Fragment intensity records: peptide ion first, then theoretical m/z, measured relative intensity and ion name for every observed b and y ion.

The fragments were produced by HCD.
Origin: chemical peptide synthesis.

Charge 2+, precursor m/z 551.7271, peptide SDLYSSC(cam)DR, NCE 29
175.119 (68) "y1"
203.066 (169) "b2"
290.146 (14) "y2"
312.624 (1) "y5^2+"
316.150 (304) "b3"
394.156 (20) "y6^2+"
450.177 (47) "y3"
450.698 (23) "y7^2+"
479.214 (19) "b4"
537.209 (204) "y4"
566.246 (8) "b5"
624.241 (999) "y5"
787.304 (745) "y6"
900.388 (148) "y7"
1015.415 (10) "y8"

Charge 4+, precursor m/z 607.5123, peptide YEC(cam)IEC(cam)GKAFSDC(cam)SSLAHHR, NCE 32
175.119 (478) "y1"
225.122 (125) "y3^2+"
260.641 (83) "y4^2+"
293.113 (676) "b2"
312.178 (315) "y2"
317.183 (117) "y5^2+"
360.699 (83) "y6^2+"
449.237 (387) "y3"
453.144 (254) "b3"
484.230 (292) "y8^2+"
505.909 (81) "y13^3+"
520.274 (482) "y4"
541.743 (132) "y9^2+"
578.260 (204) "y15^3+"
585.259 (328) "y10^2+"
621.274 (382) "y16^3+"
633.358 (235) "y5"
658.794 (150) "y11^2+"
658.969 (388) "y17^3+"
694.312 (278) "y12^2+"
712.312 (999) "y18^3+"
720.390 (258) "y6"
755.326 (268) "y19^3+"
758.360 (153) "y13^2+"
786.870 (408) "y14^2+"
807.422 (268) "y7"
866.886 (323) "y15^2+"
931.407 (465) "y16^2+"
967.453 (127) "y8"
987.949 (115) "y17^2+"
1169.512 (101) "y10"

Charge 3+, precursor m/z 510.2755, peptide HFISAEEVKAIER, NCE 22
175.119 (92) "y1"
243.129 (81) "b4^2+"
285.135 (368) "b2"
304.162 (14) "y2"
308.692 (141) "y5^2+"
358.227 (377) "y6^2+"
398.219 (46) "b3"
407.690 (25) "b7^2+"
417.246 (76) "y3"
422.748 (70) "y7^2+"
487.269 (19) "y8^2+"
488.283 (366) "y4"
522.788 (24) "y9^2+"
556.288 (16) "b5"
556.790 (62) "b10^2+"
566.304 (181) "y10^2+"
616.378 (184) "y5"
622.846 (999) "y11^2+"
677.854 (55) "b12^2+"
685.330 (136) "b6"
696.380 (779) "y12^2+"
715.446 (27) "y6"
814.373 (339) "b7"
913.441 (163) "b8"

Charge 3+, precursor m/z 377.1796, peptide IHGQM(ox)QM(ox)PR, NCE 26
136.589 (123) "y2^2+"
175.119 (331) "y1"
251.150 (220) "b2"
272.172 (999) "y2"
292.136 (168) "b5^2+"
308.172 (62) "b3"
347.654 (195) "y5^2+"
356.166 (58) "b6^2+"
419.207 (287) "y3"
436.230 (284) "b4"
547.266 (199) "y4"
583.266 (92) "b5"
694.301 (41) "y5"
711.324 (104) "b6"

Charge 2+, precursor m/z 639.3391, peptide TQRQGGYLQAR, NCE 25
175.119 (999) "y1"
230.114 (116) "b2"
386.215 (264) "b3"
516.765 (166) "b9^2+"
524.786 (120) "y9^2+"
764.405 (224) "y7"
892.464 (452) "y8"
904.464 (114) "b8"
1032.522 (212) "b9"
1103.559 (291) "b10"

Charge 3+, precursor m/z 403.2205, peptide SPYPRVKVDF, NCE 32
166.086 (579) "y1"
185.092 (183) "b2"
281.113 (430) "y2"
430.753 (883) "y7^2+"
508.277 (29) "y4"
512.285 (999) "y8^2+"
560.811 (337) "y9^2+"
607.345 (32) "y5"
763.446 (40) "y6"
828.473 (25) "b7"
860.499 (914) "y7"
1023.562 (162) "y8"

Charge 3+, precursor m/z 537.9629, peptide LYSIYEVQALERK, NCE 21
147.113 (6) "y1"
277.155 (144) "b2"
303.214 (6) "y2"
364.187 (17) "b3"
372.722 (3) "y6^2+"
422.256 (4) "y7^2+"
432.257 (2) "y3"
486.777 (10) "y8^2+"
545.341 (5) "y4"
568.309 (104) "y9^2+"
616.378 (7) "y5"
624.851 (54) "y10^2+"
668.367 (999) "y11^2+"
733.388 (3) "b12^2+"
744.436 (9) "y6"
749.899 (198) "y12^2+"
769.377 (8) "b6"
843.505 (5) "y7"
868.445 (35) "b7"
1135.611 (4) "y9"

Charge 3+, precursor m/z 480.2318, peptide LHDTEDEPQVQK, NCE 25
147.113 (183) "y1"
251.150 (111) "b2"
275.171 (72) "y2"
298.637 (43) "b5^2+"
300.179 (913) "y5^2+"
356.151 (86) "b6^2+"
366.177 (56) "b3"
374.240 (138) "y3"
420.672 (77) "b7^2+"
467.225 (102) "b4"
502.298 (89) "y4"
533.228 (45) "b9^2+"
537.259 (18) "y9^2+"
582.762 (20) "b10^2+"
596.267 (221) "b5"
599.351 (999) "y5"
711.294 (509) "b6"
728.394 (34) "y6"
840.337 (349) "b7"
843.421 (43) "y7"
1065.448 (25) "b9"

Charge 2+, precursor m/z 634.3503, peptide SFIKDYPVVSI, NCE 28
132.102 (192) "y1"
219.134 (999) "y2"
235.108 (101) "b2"
318.202 (135) "y3"
348.192 (33) "b3"
426.219 (295) "b7^2+"
475.753 (109) "b8^2+"
514.324 (50) "y5"
568.803 (68) "b10^2+"
591.314 (62) "b5"
754.377 (427) "b6"
851.430 (41) "b7"
920.509 (47) "y8"
950.498 (817) "b8"
1033.593 (51) "y9"
1049.567 (424) "b9"
1136.599 (107) "b10"

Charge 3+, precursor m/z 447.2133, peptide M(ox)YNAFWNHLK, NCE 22
147.113 (178) "y1"
256.153 (144) "y4^2+"
260.197 (146) "y2"
311.106 (246) "b2"
349.193 (999) "y5^2+"
397.256 (177) "y3"
422.727 (659) "y6^2+"
425.149 (110) "b3"
458.245 (471) "y7^2+"
496.186 (500) "b4"
511.299 (631) "y4"
515.267 (873) "y8^2+"
540.721 (90) "b8^2+"
596.799 (780) "y9^2+"
643.254 (136) "b5"
697.378 (945) "y5"
844.446 (188) "y6"
915.484 (72) "y7"